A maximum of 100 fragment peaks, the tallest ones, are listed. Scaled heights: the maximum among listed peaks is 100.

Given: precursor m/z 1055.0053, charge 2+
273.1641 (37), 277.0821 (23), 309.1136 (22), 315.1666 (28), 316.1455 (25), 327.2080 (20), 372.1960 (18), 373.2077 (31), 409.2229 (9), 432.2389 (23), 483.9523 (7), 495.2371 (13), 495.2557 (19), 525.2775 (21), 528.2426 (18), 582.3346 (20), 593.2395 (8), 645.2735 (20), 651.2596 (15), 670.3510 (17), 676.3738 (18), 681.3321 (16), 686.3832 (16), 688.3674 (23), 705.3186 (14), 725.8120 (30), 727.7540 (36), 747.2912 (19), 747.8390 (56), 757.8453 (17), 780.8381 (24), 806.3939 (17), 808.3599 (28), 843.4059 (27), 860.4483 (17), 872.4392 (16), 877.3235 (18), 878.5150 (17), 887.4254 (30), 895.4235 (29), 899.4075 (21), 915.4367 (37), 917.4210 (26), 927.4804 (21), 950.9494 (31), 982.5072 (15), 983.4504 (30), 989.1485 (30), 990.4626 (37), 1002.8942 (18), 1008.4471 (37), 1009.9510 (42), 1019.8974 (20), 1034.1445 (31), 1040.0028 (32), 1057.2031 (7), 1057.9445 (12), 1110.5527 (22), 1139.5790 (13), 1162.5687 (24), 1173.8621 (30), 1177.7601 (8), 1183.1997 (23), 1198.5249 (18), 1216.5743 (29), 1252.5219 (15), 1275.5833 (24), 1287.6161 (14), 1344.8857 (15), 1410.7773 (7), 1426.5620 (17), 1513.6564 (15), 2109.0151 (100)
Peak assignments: 806.3939 y6, 1008.4471 y8, 315.1666 b3, 915.4367 b9, 1216.5743 b12
Call: VQSDSLPSTSVDSIETC(cam)QR
Estimated confidence: 0.90
PTMs: carbamidomethylation on C17
Calculated monoisotopic mass: 2107.9692 Da
Mass error: +12.7 ppm
Bonds covered: 5 of 18
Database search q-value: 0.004
Source protein: Sentrin-specific protease 7 (Senp7, Q8BUH8)
Order taken from the database: V1-S3, D4-T9, S10-V11, I14-R19

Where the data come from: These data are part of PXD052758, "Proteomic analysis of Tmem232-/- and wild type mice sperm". Species of origin: Mus musculus. The study asks how loss of the transmembrane protein TMEM232 causes immotile, malformed sperm and male infertility in mice. Sperm from caudal epididymides of three Tmem232 knockout and three wild-type adult mice were compared by TMT-labelled quantitative proteomics. Conditions of this sample: material: sperm from caudal epididymis; time: 8 weeks old; multiplexed genotypes: Tmem232 knockout and wild type. Digestion was done with trypsin. Instrument used: timsTOF Pro. Peaks come from MaxQuant's processed lists, in which most multiply charged fragments are given as 1+.